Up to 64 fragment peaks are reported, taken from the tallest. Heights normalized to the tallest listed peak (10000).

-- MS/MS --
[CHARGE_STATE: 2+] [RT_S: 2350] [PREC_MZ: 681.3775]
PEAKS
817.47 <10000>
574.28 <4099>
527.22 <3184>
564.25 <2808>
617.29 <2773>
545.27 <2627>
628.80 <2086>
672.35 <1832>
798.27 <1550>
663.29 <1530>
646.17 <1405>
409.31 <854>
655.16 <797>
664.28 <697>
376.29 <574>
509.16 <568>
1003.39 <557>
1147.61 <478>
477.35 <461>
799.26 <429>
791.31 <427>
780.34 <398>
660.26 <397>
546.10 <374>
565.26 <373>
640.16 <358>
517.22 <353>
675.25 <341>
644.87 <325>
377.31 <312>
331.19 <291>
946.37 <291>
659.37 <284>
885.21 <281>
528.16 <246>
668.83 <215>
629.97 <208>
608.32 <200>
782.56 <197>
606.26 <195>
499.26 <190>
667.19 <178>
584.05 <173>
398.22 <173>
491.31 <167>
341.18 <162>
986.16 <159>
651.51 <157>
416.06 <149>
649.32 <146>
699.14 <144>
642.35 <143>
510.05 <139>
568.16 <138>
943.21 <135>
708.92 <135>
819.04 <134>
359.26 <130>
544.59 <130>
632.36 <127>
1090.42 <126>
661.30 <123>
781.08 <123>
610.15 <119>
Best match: TIGSGEPGVSTK(tmt)
Certainty: very strong
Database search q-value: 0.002
Order not shown by the fragments: T1-I2, G3-G5, P7-G8
Assignments:
ion	m/z
a4	331.19
y1	376.29
y6^2+	409.31
y2	477.35
a6	517.22
b6-18	527.22
b6-18 isotope	528.16
b6	545.27
b6 isotope	546.10
y3	564.25
y3 isotope	565.26
y10^2+	574.28
y4	663.29
y4 isotope	664.28
precursor-18^2+	672.35
b9-18	780.34
b9	798.27
b9 isotope	799.26
y6	817.47
y7	946.37
y10	1147.61

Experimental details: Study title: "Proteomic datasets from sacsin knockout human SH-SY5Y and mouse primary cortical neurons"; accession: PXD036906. The sample is from Mus musculus. Digest: trypsin. Spectra were acquired by CID fragmentation. Fragment tolerance: 0.5 m/z.